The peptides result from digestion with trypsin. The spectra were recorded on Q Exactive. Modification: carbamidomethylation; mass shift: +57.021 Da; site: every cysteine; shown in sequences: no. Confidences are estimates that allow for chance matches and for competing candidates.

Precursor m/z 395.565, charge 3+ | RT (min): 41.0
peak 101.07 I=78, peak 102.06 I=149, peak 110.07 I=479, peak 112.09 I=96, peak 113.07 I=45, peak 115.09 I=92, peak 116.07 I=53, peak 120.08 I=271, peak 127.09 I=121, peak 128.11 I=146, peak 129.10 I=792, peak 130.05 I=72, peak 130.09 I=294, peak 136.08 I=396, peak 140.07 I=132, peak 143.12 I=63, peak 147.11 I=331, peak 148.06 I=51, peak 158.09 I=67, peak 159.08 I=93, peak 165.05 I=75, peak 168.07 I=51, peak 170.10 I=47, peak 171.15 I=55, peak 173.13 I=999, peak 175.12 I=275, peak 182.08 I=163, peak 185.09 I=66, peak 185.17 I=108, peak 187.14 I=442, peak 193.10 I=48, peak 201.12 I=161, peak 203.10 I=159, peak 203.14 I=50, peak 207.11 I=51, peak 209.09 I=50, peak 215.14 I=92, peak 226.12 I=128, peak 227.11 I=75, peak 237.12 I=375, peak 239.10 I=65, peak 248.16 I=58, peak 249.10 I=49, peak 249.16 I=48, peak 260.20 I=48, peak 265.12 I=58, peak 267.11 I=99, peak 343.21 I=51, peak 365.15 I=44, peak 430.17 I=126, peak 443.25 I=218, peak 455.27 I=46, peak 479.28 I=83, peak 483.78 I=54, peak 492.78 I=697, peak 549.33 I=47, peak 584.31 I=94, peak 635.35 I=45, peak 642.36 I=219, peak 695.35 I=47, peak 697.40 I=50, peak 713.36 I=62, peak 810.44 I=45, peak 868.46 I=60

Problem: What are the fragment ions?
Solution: 175.12: y1+ +R | 642.36: y5+ | 443.25: y7++ +SR | 492.78: y8++ +V | 549.33: y9++ +L | 201.12: b2+ +SL | 158.09: y1-NH3+ | 868.46: y7-NH3+ | 483.78: y8-H2O++ | 173.13: a2+ | 343.21: int VSR | 101.07: imm(Q) | 102.06: imm(E) | 112.09: imm(R-NH3)

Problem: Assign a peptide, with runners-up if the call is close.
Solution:
#1 SLVSRPLQER | 99%

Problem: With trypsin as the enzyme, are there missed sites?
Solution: The peptide contains none.

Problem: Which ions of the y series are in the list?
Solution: y1, y5, y7, y8 and y9.

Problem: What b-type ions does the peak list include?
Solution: b2.